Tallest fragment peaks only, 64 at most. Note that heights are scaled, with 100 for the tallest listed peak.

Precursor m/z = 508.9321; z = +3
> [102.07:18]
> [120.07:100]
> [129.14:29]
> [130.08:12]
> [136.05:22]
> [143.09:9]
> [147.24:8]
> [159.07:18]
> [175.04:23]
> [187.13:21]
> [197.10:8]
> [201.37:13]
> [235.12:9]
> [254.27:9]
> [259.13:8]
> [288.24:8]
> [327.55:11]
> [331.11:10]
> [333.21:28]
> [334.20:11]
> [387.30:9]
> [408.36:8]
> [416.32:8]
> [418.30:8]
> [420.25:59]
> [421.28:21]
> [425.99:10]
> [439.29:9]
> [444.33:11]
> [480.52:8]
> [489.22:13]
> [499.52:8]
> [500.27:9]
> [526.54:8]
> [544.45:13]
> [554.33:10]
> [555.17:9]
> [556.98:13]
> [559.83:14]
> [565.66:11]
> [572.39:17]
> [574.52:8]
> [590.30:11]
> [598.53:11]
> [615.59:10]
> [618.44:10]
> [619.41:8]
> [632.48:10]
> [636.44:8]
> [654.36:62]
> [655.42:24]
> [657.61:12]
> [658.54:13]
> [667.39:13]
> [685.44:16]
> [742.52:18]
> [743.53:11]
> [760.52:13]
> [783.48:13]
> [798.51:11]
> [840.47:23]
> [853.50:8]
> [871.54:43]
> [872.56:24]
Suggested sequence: KIWGSLGEFSSGTR
Certainty: very high
Not ruled out: -
Calculated monoisotopic mass: 1523.7732 Da | Error: +0.8 ppm | Explained intensity: 52% | Backbone bonds with an ion: 8 of 13 | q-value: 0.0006 | From protein: Rhoptry neck protein RON3 (TGRH88_043710, A0A7J6JZ28) | Organism: Toxoplasma gondii | Measured neutral mass: 1523.774 Da | Residues whose order the peaks leave open: K1-S5, G12-T13
Ions assigned: Imm-F 120.07, Imm-W 159.07, y1 175.04, y5²⁺ 254.27, y2-NH3 259.13, y3 333.21, y4 420.25, y4 M+1 421.28, b5-H2O 554.33, b5 572.39, y6-H2O 636.44, y6 654.36, y6 M+1 655.42, b6 685.44, b7 742.52, b7 M+1 743.53, y7 783.48, y8 840.47, b8-H2O 853.50, b8 871.54, b8 M+1 872.56

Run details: The sample material stems from Toxoplasma gondii. Proteolysis: trypsin. Acquisition was done on Orbitrap Eclipse. Fragment m/z values are accurate only to about 0.5.